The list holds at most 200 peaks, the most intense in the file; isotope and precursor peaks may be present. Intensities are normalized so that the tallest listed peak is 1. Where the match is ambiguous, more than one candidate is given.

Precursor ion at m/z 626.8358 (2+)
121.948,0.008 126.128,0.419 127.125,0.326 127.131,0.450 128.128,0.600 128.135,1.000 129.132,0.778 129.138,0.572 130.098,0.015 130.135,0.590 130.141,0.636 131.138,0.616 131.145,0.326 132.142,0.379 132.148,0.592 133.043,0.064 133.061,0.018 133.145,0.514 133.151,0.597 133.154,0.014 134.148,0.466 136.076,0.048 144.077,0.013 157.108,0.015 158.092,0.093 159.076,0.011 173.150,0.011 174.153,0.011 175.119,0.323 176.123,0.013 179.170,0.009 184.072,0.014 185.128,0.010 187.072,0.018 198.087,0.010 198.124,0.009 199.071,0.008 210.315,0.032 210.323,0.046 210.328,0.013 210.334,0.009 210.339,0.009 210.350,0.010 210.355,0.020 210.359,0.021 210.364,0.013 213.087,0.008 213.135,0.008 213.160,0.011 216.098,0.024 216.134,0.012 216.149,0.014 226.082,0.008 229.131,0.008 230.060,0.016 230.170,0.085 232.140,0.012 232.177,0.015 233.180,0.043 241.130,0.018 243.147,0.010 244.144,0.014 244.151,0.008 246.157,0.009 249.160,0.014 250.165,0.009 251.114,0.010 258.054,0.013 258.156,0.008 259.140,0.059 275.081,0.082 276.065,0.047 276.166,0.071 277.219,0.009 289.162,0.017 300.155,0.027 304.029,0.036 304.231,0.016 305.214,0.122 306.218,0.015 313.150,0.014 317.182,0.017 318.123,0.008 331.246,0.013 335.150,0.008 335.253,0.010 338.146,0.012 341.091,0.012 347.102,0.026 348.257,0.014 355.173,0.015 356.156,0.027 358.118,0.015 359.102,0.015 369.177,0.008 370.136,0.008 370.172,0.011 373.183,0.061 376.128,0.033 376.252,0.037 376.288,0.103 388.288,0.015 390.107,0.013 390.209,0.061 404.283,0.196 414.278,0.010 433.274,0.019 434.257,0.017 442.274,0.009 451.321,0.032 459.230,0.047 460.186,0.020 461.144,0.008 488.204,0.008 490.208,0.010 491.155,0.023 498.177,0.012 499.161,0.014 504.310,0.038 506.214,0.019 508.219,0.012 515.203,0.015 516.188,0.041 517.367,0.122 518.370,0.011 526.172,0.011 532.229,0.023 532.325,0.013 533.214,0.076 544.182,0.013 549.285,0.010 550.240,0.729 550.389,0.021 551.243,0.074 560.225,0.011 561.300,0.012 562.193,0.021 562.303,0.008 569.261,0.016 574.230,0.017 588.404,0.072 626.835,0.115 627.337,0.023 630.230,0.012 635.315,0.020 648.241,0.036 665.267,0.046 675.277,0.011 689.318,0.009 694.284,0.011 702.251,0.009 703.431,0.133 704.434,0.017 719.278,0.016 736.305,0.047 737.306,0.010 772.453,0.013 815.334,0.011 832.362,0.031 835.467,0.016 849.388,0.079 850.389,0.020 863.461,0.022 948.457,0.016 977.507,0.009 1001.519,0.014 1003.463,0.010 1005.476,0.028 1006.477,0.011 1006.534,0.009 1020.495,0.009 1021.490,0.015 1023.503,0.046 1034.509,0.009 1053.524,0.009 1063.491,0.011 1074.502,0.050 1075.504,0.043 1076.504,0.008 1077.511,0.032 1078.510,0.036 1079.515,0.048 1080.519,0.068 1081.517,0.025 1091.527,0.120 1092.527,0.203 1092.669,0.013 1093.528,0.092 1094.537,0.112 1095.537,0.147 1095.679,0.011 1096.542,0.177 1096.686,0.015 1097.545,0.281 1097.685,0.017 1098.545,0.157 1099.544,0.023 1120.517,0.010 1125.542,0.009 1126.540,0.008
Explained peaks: reporter (128.14), reporter (129.13), y4 (550.24), reporter (130.14), reporter (131.14), reporter (128.13), reporter (133.15), reporter (132.15), reporter (130.14), reporter (129.14), reporter (133.15), reporter (134.15), reporter (127.13), reporter (126.13), reporter (132.14), reporter (127.13), reporter (131.15), y1 (175.12), b1 (404.28), b4 (703.43), b2 (517.37), whole tag (305.21), parent++ (626.84), a1 (376.29), y1-NH3 (158.09), internal-C[Carbamidomethyl]N (275.08), y7 (849.39), y4-NH3 (533.21), y4 isotope (551.24), b3 (588.40), y2 (276.17), Imm-C(cam) (133.04), y3-NH3 (373.18), y3 (390.21), y2-NH3 (259.14), internal-DC[Carbamidomethyl] (276.07), y6 (736.31), y5 (665.27), y5-NH3 (648.24), internal-C[Carbamidomethyl]NT (376.13), y7-NH3 (832.36), internal-LAD (300.16), internal-ADC[Carbamidomethyl] (347.10), internal-NT (216.10), internal-DC[Carbamidomethyl]NT (491.16), parent++ isotope (627.34), y4-H2O (532.23), b5 (863.46), y7 isotope (850.39), internal-LADC[Carbamidomethyl] (460.19), internal-AD (187.07), b4 isotope (704.43), y6-NH3 (719.28), a5 (835.47), internal-C[Carbamidomethyl]NT-H2O (358.12), y1-H2O (157.11), whole tag isotope (306.22), reporter (133.15), y1 isotope (176.12), internal-DC[Carbamidomethyl]N (390.11), b2 isotope (518.37), internal-AD-CO (159.08), y6 isotope (737.31), internal-LA (185.13), internal-NT-H2O (198.09), b6 (977.51), y2-H2O (258.16), internal-ADC[Carbamidomethyl]N (461.14)
Rank 1: [TMTpro]-VLADC[Carbamidomethyl]NTR 0.99
Formula: C45[13C]7H90N14[15N]2O17S; Theoretical neutral mass: 1251.6566 Da; Precursor error: +0.3 ppm; Intensity explained: 78%; Bond coverage: 7 of 7; Precursor neutral mass: 1251.657 Da; Residues whose order the peaks leave open: none

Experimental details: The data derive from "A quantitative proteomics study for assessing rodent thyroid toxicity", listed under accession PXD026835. Species: Rattus norvegicus. Sample conditions: strain: Wistar (RjHan:WI), male; material: liver; fraction: 2. The protein sample was treated with trypsin for digestion. Tandem mass spectra were obtained on Q Exactive HF by means of HCD fragmentation.